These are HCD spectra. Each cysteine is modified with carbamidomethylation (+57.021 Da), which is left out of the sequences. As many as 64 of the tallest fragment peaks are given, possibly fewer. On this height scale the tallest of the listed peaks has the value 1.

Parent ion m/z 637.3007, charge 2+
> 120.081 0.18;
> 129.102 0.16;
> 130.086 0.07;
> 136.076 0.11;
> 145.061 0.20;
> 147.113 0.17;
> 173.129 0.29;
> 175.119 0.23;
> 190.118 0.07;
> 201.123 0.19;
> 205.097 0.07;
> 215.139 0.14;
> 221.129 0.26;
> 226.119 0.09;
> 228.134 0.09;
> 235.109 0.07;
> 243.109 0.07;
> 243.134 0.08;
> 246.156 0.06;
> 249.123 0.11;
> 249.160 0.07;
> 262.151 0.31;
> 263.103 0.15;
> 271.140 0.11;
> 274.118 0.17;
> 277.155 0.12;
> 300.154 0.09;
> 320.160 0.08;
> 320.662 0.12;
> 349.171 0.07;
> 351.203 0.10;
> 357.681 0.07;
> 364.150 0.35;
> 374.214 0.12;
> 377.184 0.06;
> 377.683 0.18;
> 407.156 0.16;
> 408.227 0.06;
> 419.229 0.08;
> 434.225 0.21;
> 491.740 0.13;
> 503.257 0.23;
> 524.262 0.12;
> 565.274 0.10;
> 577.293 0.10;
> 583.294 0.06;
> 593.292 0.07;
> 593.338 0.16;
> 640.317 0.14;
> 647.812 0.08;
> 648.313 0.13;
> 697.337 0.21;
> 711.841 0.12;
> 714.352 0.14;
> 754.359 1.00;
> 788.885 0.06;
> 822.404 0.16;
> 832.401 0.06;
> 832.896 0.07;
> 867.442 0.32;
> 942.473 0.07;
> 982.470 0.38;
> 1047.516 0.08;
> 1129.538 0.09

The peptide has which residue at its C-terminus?
Arginine, i.e. R.

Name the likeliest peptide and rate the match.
{"(carb)-TFDLGGHEQAR": "confident"}

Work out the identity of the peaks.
[(754.359, "y7"), (982.470, "y9"), (867.442, "y8"), (503.257, "y4"), (175.119, "y1"), (434.225, "y8^2"), (697.337, "y6"), (145.061, "b1"), (120.081, "imm F"), (377.683, "y7^2"), (274.118, "b2-H2O"), (407.156, "b3"), (263.103, "internal FD"), (640.317, "y5"), (491.740, "y9^2"), (320.662, "y5^2"), (374.214, "y3"), (565.274, "y10^2"), (228.134, "internal LGG"), (1129.538, "y10"), (235.109, "internal FD-CO"), (349.171, "y6^2"), (246.156, "y2")]

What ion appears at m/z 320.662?
The identity of the m/z 320.662 peak is y5^2: the last 5 residues (HEQAR), charge 2+.

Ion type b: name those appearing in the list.
b1 and b3.